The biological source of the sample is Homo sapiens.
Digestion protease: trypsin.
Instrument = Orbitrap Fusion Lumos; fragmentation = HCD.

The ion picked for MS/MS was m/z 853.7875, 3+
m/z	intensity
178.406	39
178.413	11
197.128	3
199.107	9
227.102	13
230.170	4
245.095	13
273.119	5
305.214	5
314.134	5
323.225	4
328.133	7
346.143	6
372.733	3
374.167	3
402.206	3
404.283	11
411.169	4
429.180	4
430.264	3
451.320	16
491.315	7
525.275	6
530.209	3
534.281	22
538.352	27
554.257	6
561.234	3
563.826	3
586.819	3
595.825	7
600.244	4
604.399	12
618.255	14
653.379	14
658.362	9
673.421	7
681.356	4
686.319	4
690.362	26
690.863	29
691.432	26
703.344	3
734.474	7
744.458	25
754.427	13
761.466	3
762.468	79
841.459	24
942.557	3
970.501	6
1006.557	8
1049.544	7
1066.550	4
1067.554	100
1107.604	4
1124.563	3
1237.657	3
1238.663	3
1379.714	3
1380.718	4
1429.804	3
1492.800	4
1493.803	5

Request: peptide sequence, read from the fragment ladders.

With m/z 853.7875 and charge 3+, the precursor has a neutral mass of 2558.341 Da.

y fragments, read from the C-terminus, starting with one water and one proton (19.018):
y1 451.320: +432.302 = K(+304.21)
y2 538.352: +87.032 = S
y3 653.379: +115.027 = D
y4 754.427: +101.048 = T
y5 841.459: +87.032 = S
y6 970.501: +129.042 = E
y7 1067.554: +97.053 = P
y9 1237.657: +170.103 = possibly A + V, or G + L/I
Between the last y ion and the whole peptide (MH+): 1321.69 = residues not identified by this step

b series, read from the N-terminus, beginning at a proton (1.007):
b1 404.283: +403.276 = V with the terminal +304.21
b2 491.315: +87.032 = S
b3 604.399: +113.084 = L/I
b4 691.432: +87.033 = S
b5 762.468: +71.036 = A
b7 1006.557: +244.089 = possibly D + E, or M(+15.99) + P
b8 1107.604: +101.047 = T
b? 1379.714: +272.110 = residues not identified by this step
b? 1492.800: +113.086 = L/I

b 1107.604 plus y 1237.657 differs from the neutral mass plus two protons by 215.09 = possibly N + T, or Q + S
b 1379.714 plus y 1237.657 differs from the neutral mass plus two protons by 57.02 = G

Result: (tmtpro)-VSLSA[gap 244.089]T[gap 215.09]GLPESTDSK(tmtpro), incomplete where a mass is shown. Read L as L or I.

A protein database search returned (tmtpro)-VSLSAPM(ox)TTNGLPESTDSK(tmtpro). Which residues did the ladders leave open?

244.089 Da is PM(ox), whose residues add up to 244.088.
215.09 Da is TN, whose residues add up to 215.091.
Peptide mass: 2558.339 Da (calculated).

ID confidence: 99%
Peak labels:
y1+: 451.320
y2+: 538.352
y3+: 653.379
y4+: 754.427
y5+: 841.459
y6+: 970.501
y7+: 1067.554
y7++: 534.281
y9+: 1237.657
b1+: 404.283
b2+: 491.315
b3+: 604.399
b4+: 691.432
b5+: 762.468
b7+: 1006.557
b8+: 1107.604
b11+: 1379.714
b12+: 1492.800
y7-H2O+: 1049.544
y7-H2O++: 525.275
b4-H2O+: 673.421
b5-H2O+: 744.458
b7-CH4SO+: 942.557
a5+: 734.474
internal-PE-CO: 199.107
internal-PE: 227.102
internal-PM(ox): 245.095
internal-TNG: 273.119
internal-PES: 314.134
internal-PM(ox)T-H2O: 328.133
internal-PM(ox)T: 346.143
internal-TTNG: 374.167
internal-PESTD: 530.209
internal-PM(ox)TTN: 561.234
internal-PM(ox)TTNG: 618.255
cleaved tag: 305.214
y9+ 13C: 1238.663
b11+ 13C: 1380.718
b12+ 13C: 1493.803